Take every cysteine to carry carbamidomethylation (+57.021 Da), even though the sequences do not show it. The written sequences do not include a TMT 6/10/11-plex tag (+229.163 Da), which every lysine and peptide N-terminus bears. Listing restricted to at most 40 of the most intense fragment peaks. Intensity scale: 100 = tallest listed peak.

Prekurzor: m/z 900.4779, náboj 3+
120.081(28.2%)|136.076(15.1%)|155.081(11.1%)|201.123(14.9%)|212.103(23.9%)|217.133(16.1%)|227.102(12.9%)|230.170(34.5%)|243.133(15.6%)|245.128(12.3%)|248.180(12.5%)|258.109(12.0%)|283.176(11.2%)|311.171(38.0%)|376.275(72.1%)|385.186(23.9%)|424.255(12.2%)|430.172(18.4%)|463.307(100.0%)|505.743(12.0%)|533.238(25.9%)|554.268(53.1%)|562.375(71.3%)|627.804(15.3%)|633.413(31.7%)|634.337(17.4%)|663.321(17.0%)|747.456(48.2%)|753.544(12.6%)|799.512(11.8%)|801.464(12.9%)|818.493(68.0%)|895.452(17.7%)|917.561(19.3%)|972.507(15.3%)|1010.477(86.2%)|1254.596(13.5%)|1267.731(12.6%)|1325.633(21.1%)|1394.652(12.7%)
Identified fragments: 463.31 (y2+), 1010.48 (b6+), 376.28 (y1+), 562.38 (y3+), 818.49 (y6+), 747.46 (y5+), 230.17 (whole tag), 633.41 (y4+), 120.08 (immonium F), 1325.63 (b9+), 917.56 (y7+), 895.45 (b5+), 634.34 (b3+), 217.13 (int(PF-CO)), 243.13 (int(LE)), 201.12 (int(SL)), 1254.60 (b8+), 801.46 (y6-NH3+), 1394.65 (b10-H2O+), 245.13 (int(PF)), 258.11 (int(QE))
Putative peptide: FQEFNDPFASLEQVANAVSK (confidence 99%)
Mods: only the fixed ones
Monoisotopic mass: 2698.4008 Da
Matched intensity: 67%
Residues the ladder does not order: F1-E3, F4-N5, P7-F8, S10-Q13

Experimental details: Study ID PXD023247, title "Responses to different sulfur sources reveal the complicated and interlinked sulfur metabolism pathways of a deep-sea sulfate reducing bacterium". The analysed material came from Oceanidesulfovibrio marinus. The sample: run type: fraction series; strain: CS1; material: cells. Digestion: trypsin. Run on Q Exactive Plus, fragmented with HCD.